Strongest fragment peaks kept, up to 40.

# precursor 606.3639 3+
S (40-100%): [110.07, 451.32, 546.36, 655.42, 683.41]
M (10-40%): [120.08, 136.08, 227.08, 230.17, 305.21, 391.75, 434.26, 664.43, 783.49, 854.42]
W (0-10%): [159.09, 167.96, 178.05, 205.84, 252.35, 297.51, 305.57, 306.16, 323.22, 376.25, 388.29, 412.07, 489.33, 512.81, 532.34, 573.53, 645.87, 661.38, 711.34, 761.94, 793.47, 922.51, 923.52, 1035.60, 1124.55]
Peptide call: [TMTpro]-AIGHVIEEGGVK[TMTpro]
Confidence: 99%
Modifications: a TMTpro tag on the N-terminus and a TMTpro tag on K12; Molecular formula: C69[13C]14H139N17[15N]4O23; Monoisotopic mass: 1816.0704 Da; Error: -0.3 ppm; Explained intensity: 70%; Bond coverage: 9 of 11
Labelled peaks: 110.07 [H immonium], 305.21 [whole tag], 376.25 [b1], 391.75 [b5++], 451.32 [y1], 489.33 [b2], 512.81 [b7++], 546.36 [b3], 655.42 [a4], 664.43 [y4], 683.41 [b4], 793.47 [y5], 922.51 [y6], 1035.60 [y7]

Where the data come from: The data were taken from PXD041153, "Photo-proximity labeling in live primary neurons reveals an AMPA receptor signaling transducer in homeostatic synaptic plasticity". The sample material stems from Rattus norvegicus. Sample details: material: primary neurons. The peptides come from proteins digested with trypsin. The mass spectrometer used for acquisition was Orbitrap Exploris 480. Processing: isotope clusters collapsed and converted to charge 1; other peaks left as measured.